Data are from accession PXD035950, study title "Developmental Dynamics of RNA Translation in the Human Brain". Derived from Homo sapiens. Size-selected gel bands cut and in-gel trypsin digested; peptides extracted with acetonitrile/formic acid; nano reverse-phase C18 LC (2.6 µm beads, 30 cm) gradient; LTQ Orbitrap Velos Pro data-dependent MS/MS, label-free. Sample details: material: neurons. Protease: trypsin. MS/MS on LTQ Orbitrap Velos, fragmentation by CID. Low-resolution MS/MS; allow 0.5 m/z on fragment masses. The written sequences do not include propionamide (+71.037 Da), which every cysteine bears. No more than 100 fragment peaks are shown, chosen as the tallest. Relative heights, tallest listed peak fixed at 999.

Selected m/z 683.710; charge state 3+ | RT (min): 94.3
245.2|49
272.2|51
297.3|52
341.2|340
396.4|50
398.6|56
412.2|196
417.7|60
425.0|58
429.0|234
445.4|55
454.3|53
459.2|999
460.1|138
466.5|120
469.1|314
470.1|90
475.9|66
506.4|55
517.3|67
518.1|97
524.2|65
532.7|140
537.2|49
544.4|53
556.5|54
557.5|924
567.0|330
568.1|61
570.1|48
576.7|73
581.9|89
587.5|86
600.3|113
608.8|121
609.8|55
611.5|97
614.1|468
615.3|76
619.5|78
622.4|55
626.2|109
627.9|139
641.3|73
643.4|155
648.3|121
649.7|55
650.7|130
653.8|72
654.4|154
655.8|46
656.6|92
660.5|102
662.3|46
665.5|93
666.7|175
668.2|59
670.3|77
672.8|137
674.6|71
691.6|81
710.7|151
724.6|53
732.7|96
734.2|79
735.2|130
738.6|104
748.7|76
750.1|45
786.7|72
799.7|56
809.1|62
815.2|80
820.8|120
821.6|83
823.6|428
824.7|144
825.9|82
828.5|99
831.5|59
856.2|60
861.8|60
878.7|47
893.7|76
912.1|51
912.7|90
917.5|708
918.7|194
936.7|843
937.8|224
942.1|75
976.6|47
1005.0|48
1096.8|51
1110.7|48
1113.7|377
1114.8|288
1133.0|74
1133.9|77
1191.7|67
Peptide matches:
1. VREDPLIIPVPASENPFR | 99%
Calculated monoisotopic mass: 2048.1055 Da
Intensity explained: 38%
Backbone bonds with an ion: 4 of 17
From protein: Guanine nucleotide-binding protein G(I)/G(S)/G(O) subunit gamma-4 (GNG4, P50150)
Protein positions: 49-66
Protein's organism: Homo sapiens
Neutral mass: 2048.108 Da
Cleavage: one end was not made by the enzyme
Fragment matches: 469.1: b8^2, 557.5: y10^2, 567.0: b10^2, 614.1: y11^2, 650.7: y17^3 or b12^2, 662.3: y5, 823.6: b7, 824.7: b7 M+1, 917.5: y8, 936.7: b8, 937.8: b8 M+1, 1113.7: y10, 1114.8: y10 M+1